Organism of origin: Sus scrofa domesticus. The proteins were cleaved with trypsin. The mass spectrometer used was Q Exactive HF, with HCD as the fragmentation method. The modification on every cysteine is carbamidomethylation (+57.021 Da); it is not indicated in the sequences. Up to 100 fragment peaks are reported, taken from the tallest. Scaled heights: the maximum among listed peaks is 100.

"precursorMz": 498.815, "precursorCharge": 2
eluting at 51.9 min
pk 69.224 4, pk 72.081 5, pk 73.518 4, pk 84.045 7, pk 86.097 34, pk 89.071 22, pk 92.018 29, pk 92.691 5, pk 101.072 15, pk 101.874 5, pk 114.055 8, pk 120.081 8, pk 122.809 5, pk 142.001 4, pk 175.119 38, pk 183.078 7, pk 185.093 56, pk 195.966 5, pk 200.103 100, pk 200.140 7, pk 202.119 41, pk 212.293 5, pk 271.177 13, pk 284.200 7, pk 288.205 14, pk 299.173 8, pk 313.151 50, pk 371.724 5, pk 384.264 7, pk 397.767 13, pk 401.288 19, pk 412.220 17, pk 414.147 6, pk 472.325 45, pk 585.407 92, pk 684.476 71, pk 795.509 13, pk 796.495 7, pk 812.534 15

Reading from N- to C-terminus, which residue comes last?
Arginine, R.

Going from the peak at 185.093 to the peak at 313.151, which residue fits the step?
Delta = 128.058; match: glutamine (Q) (residue mass 128.059).

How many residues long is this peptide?
Residues: 9.

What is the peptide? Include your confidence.
[Acetyl]-AAQVLALLR (confident)

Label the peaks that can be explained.
- y1 +R, 175.119
- y2 +L, 288.205
- y3 +L, 401.288
- y4 +A, 472.325
- y5 +L, 585.407
- y6 +V, 684.476
- y7 +Q, 812.534
- b1 +[Acetyl]-A, 114.055
- b2 +A, 185.093
- b3 +Q, 313.151
- b4 +V, 412.220
- y2-NH3, 271.177
- y3-NH3, 384.264
- y7-NH3, 795.509
- internal AQ, 200.103
- internal VLA, 284.200
- internal AQV, 299.173
- immonium V, 72.081
- immonium Q-NH3, 84.045
- immonium L/I, 86.097
- immonium Q, 101.072

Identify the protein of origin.
26S proteasome non-ATPase regulatory subunit 5 (PSMD5, A0A4X1UT36), residues 2 to 10 (not unique: other genes encoding it, 17).

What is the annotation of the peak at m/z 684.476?
m/z 684.476 is identified as y6, representing the last 6 residues (VLALLR), charge 1+.

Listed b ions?
b1, b2, b3 and b4.